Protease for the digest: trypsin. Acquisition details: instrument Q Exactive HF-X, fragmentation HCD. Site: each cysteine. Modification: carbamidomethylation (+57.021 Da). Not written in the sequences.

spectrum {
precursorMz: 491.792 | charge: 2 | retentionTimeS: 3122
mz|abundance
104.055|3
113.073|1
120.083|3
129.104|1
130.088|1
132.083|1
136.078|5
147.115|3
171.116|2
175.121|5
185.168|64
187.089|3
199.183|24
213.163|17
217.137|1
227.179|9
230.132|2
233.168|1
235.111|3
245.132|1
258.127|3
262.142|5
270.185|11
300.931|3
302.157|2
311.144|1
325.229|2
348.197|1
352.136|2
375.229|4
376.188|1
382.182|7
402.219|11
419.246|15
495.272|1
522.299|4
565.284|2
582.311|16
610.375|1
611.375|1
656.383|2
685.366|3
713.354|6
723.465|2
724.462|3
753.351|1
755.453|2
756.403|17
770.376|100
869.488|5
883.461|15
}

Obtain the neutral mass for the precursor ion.
981.569 Da, from (m/z − 1.00728) × 2.

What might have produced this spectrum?
- LLAYFIDK | confident

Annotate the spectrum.
120.083,imm(F)
129.104,y1-H2O
130.088,y1-NH3
136.078,imm(Y)
147.115,y1
199.183,a2
227.179,b2
262.142,y2
348.197,internal LAY
375.229,y3
382.182,internal AYF
522.299,y4
685.366,y5
756.403,y6
869.488,y7
Apparently also in the isolation window: VLGMYPFR/2 at m/z 491.77, with y1 175.121, b2 213.163, b3 270.185, y3 419.246, y4 582.311, y5 713.354, y6 770.376, y7 883.461